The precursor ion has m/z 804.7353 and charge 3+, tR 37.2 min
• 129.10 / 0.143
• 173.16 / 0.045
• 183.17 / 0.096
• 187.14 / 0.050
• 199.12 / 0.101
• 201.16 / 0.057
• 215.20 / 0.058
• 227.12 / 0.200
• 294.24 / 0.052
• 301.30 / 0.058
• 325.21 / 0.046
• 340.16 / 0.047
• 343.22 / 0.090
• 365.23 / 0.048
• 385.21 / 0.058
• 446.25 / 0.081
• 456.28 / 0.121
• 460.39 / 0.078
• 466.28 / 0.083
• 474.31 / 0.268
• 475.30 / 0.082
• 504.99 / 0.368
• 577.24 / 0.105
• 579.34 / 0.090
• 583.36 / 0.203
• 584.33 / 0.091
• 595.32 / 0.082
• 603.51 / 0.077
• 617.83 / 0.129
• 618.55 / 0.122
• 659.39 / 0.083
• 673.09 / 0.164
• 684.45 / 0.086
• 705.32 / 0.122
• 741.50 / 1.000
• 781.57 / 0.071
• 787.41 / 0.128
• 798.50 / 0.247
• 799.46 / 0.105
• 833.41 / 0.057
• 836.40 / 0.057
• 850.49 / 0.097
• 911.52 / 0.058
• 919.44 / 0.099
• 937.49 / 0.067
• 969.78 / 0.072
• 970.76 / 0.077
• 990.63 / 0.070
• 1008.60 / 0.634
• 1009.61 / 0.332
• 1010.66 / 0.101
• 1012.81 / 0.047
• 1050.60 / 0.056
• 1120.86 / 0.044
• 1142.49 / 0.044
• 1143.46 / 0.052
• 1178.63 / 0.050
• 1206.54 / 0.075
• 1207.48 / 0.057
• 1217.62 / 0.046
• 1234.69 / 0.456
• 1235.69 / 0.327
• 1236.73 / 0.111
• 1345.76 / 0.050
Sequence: ITKMPC(triox)QSLQPEPINTPTHTK
Chance of being right: 85%
Other contenders: -
Modified residues: trioxidation on C6 | Mass error: +0.7 ppm | Share of listed intensity explained: 59% | Bonds covered: 13 of 20 | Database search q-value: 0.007
Annotation:
ion	m/z
y3	385.21
y5	583.36
y6	684.45
y7	798.50
y8	911.52
y9	1008.60
y9 2+	504.99
y11	1234.69
y11 2+	617.83
b2	215.20
b3	343.22
b4	474.31
b7	850.49
b8	937.49
b9	1050.60
b10	1178.63
y1-H2O	129.10
y9-H2O	990.63
y11-NH3	1217.62
y12-NH3	1345.76
y12-H2O 2+	673.09
b3-H2O	325.21
b6-NH3	705.32
b7-NH3	833.41
b8-H2O	919.44
a2	187.14
a4	446.25
b4-H2O or y8 2+	456.28
b4 isotope	475.30
y5 isotope	584.33
y7 isotope	799.46
y9 isotope	1009.61
y11 isotope	1235.69

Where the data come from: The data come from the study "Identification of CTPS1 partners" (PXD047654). The sample was obtained from Homo sapiens. Sample conditions: strain: HEK293T; material: cells; extract: GFP-Trap immunoprecipitate, on-bead tryptic digest. Peptides were generated by digestion with trypsin. Mass spectrometer: Orbitrap Fusion. Fragmentation method: HCD. Low-resolution MS/MS; allow 0.5 m/z on fragment masses.